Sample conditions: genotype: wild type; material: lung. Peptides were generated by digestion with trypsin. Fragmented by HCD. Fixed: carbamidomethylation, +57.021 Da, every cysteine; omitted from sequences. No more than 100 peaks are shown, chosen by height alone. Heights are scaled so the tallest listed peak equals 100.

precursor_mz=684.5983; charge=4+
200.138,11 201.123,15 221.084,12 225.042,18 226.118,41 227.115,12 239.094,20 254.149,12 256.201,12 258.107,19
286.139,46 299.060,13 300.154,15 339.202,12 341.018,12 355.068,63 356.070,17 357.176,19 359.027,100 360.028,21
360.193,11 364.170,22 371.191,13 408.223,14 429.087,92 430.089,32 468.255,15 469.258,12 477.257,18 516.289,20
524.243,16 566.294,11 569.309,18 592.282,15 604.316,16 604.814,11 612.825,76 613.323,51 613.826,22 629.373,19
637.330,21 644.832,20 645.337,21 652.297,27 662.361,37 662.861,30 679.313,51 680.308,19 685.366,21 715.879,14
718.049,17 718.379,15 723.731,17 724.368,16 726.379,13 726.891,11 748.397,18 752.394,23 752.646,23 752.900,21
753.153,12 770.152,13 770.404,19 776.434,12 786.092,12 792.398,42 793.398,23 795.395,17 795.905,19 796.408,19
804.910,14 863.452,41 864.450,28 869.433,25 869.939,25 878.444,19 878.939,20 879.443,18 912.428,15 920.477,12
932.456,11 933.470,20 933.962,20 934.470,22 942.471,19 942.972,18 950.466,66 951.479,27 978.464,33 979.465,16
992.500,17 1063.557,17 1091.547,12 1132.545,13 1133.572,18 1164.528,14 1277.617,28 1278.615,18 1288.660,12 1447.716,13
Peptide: VADALANAAGHLDDLPGALSALSDLHAH (very strong, 99%)
Theoretical neutral mass: 2734.3675 Da; Matched intensity: 29%; Backbone bonds with an ion: 14 of 27; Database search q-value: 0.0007; Measured neutral mass: 2734.364 Da; Peptide ends: one end was not made by the enzyme; Stretches of unproven order: V1-D3, A6-A8, A9-L15, P16-A18, A27-H28
Fragment matches:
| m/z | ion |
|---|---|
| 226.12 | internal PGA |
| 227.12 | y(2) |
| 258.11 | internal ADA |
| 286.14 | b(3) |
| 300.15 | internal DAL |
| 339.20 | internal LPGA |
| 357.18 | b(4) |
| 364.17 | y(3) |
| 371.19 | internal ADAL |
| 477.26 | y(4) |
| 592.28 | y(5) |
| 637.33 | b(7)-H2O |
| 644.83 | y(13) 2+ |
| 645.34 | y(13) 2+ isotope |
| 679.31 | y(6) |
| 724.37 | b(15) 2+ |
| 726.38 | b(8) |
| 792.40 | y(7) |
| 793.40 | y(7) isotope |
| 863.45 | y(8) |
| 864.45 | y(8) isotope |
| 932.46 | y(9)-H2O |
| 950.47 | y(9) |
| 1063.56 | y(10) |
| 1133.57 | y(23) 2+ |
| 1288.66 | y(13) |
| 1447.72 | b(15) |